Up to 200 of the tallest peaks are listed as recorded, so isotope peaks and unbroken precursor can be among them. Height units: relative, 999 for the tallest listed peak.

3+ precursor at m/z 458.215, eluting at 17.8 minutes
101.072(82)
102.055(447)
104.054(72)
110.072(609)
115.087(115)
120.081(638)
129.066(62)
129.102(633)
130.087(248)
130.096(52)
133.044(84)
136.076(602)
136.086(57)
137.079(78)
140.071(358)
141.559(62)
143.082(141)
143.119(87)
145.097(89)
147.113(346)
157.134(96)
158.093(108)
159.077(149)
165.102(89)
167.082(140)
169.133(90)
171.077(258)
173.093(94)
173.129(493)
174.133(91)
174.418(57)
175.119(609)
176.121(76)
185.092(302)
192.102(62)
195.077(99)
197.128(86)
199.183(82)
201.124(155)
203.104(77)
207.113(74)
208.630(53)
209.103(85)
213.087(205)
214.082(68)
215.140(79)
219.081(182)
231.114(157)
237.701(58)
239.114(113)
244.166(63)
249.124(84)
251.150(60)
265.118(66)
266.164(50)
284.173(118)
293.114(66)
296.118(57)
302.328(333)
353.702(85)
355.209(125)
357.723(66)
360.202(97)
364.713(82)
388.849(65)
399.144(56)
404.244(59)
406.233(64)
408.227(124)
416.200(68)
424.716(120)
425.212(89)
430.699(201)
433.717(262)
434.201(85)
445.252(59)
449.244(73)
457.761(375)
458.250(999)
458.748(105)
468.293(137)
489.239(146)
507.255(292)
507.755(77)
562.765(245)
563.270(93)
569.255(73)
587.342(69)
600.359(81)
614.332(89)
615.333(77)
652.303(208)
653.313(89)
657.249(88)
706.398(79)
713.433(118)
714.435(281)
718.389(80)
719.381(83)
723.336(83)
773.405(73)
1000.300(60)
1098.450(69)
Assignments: 102.055 is a1, 110.072 is imm H, 120.081 is imm F, 129.102 is y1-H2O, 130.087 is y1-NH3, 133.044 is imm C(cam), 147.113 is y1, 203.104 is a2, 213.087 is b2-H2O, 284.173 is y2, 353.702 is y6^2+, 355.209 is y3, 399.144 is int C[Carbamidomethyl]TH, 424.716 is y7-H2O^2+, 425.212 is y7-NH3^2+, 433.717 is y7^2+, 468.293 is y4, 507.255 is y8^2+, 507.755 is y8^2+ 13C, 562.765 is y9-H2O^2+, 563.270 is y9-H2O^2+ 13C, 706.398 is y6
Call: ETEFC[Carbamidomethyl]THIAHK, probability 0.99
PTMs: carbamidomethylation on C5
Chemical formula: C59H89N17O19S
Explained intensity: 32%
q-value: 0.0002
Protein's organism: Giardia duodenalis
Precursor neutral mass: 1371.623 Da
Residues whose order the peaks leave open: E1-E3, T6-H7

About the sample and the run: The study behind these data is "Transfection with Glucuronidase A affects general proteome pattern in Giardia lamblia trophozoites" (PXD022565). Sample source (organism): Giardia duodenalis assemblage B. Sample conditions: strain: WBC6; material: trophozoites; genotype: wild type (untransfected); medium: modified TYI-S-33. enzyme=trypsin. Instrument: Q Exactive HF (fragmentation by HCD).